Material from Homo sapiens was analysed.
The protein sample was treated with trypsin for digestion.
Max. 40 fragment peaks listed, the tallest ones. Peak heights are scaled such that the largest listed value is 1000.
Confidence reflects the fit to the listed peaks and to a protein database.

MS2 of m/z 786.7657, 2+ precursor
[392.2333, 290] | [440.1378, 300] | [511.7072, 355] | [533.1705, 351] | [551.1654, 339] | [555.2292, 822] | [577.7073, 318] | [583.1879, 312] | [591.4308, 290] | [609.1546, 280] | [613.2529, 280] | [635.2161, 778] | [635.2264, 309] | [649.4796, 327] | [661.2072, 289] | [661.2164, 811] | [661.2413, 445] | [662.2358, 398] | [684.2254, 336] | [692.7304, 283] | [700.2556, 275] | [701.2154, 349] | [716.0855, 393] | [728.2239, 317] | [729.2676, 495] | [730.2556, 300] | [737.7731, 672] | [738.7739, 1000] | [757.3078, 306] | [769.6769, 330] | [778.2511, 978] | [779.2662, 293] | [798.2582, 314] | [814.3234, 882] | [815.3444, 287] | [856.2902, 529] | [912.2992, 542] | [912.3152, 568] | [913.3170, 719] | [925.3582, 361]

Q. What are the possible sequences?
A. DGMDNQGGY[+79.9663]GS[+79.9663]VGR
Match probability: 99%

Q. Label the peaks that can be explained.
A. 533.1705 = b5, 555.2292 = y5, 577.7073 = y10++, 635.2161 = y11++, 661.2164 = b6, 701.2154 = b7-NH3, 737.7731 = parent-H3PO4++, 757.3078 = y7-H3PO4, 778.2511 = parent-NH3++, 798.2582 = y6, 814.3234 = y8-H3PO4, 912.2992 = y8

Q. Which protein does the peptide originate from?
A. Heterogeneous nuclear ribonucleoprotein H3 (HNRNPH3, P31942), residues 288 to 301.

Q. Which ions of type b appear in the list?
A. b5 and b6.